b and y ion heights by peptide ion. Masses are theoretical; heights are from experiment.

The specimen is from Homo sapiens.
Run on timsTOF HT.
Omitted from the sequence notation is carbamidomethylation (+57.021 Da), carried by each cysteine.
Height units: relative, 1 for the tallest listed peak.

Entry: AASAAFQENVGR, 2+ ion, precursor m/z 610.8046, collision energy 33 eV
301.151/1.00 = b4
331.209/0.34 = y3
445.252/0.51 = y4
519.256/0.88 = b6
574.294/0.19 = y5
702.353/0.34 = y6
849.421/0.59 = y7
920.458/0.28 = y8
989.469/0.24 = b10
991.496/0.22 = y9
1078.528/0.43 = y10

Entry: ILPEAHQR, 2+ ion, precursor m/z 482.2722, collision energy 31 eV
303.178/0.97 = y2
440.236/0.63 = y3
511.274/0.50 = y4
640.316/1.00 = y5
737.369/0.84 = y6

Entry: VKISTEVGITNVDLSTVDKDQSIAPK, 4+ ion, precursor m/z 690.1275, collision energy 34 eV
244.166/0.52 = y2
315.203/0.40 = y3
443.753/0.41 = y8^2
464.279/0.24 = b9^2
501.267/1.00 = y9^2
529.334/0.30 = b5
550.801/0.34 = y10^2
601.325/0.59 = y11^2
643.377/0.52 = y6
644.841/0.45 = y12^2
658.377/0.43 = b6
701.383/0.66 = y13^2
758.896/0.55 = y14^2
808.430/0.46 = y15^2
814.467/0.63 = b8
865.452/0.37 = y16^2
915.976/0.61 = y17^2
1001.526/0.39 = y9
1142.642/0.21 = b11
1201.642/0.26 = y11